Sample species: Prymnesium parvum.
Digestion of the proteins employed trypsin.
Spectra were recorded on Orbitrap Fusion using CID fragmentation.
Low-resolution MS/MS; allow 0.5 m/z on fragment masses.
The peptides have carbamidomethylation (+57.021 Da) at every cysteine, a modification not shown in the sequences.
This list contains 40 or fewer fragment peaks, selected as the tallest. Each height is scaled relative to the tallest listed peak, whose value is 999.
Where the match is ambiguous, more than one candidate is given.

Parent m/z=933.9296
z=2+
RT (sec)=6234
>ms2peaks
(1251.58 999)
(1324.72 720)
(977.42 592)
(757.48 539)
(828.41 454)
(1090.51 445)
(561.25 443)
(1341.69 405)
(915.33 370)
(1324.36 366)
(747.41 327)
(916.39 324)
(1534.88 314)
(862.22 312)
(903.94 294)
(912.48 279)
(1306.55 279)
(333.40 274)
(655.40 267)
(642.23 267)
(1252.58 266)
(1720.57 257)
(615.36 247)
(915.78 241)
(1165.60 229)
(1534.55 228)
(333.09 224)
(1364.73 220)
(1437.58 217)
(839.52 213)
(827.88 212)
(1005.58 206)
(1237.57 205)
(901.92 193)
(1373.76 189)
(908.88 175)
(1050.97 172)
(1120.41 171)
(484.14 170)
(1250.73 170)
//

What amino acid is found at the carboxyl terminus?
Residue: lysine (K).

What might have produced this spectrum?
VLGCLSM[+15.9949]IDDGELDWK (99%)

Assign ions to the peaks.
{"y2": 333.40, "y4": 561.25, "y6": 747.41, "y14(2+)": 827.88, "y7": 862.22, "y8": 977.42, "b9": 1005.58, "y9": 1090.51, "b10": 1120.41, "y10": 1237.57, "b12": 1306.55, "y11": 1324.72, "y12": 1437.58, "b14": 1534.88, "b15": 1720.57}

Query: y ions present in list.
y2, y4, y6, y7, y8, y9, y10, y11, y12 and y14.